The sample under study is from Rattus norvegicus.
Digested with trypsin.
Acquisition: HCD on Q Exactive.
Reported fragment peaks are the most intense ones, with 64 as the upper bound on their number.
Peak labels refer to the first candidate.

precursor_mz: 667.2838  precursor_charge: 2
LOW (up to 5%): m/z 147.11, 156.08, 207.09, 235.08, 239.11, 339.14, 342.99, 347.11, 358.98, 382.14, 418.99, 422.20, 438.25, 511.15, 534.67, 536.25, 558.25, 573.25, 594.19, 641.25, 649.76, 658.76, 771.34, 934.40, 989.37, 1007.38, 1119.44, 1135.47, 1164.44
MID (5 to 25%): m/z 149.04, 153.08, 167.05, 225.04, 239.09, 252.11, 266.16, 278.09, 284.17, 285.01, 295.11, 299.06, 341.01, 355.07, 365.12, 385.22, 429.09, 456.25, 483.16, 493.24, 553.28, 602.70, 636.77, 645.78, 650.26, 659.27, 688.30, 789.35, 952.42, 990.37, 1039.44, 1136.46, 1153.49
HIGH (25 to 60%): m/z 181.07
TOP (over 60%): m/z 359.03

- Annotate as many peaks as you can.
  147.11 y1 | 153.08 a1 | 181.07 b1 | 266.16 y2-H2O | 278.09 b2-NH3 | 284.17 y2 | 295.11 b2 | 365.12 b3-NH3 | 382.14 b3 | 385.22 y3 | 438.25 y4-H2O | 456.25 y4 | 658.76 precursor-NH3++ | 659.27 precursor-NH3++ isotope | 688.30 y6 | 771.34 y7-H2O | 789.35 y7 | 934.40 y8-H2O | 952.42 y8 | 1039.44 y9 | 1135.47 y10-H2O | 1136.46 y10-NH3 | 1153.49 y10

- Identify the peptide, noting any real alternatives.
  1. [Carbamyl]-HNSYTCEATHK	90%

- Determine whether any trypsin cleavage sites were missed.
  None.

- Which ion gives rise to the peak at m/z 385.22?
  m/z 385.22 is identified as y3, representing the last 3 residues (THK), charge 1+.

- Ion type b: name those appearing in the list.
  b1, b2 and b3.

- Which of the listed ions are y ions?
  y1, y2, y3, y4, y6, y7, y8, y9 and y10.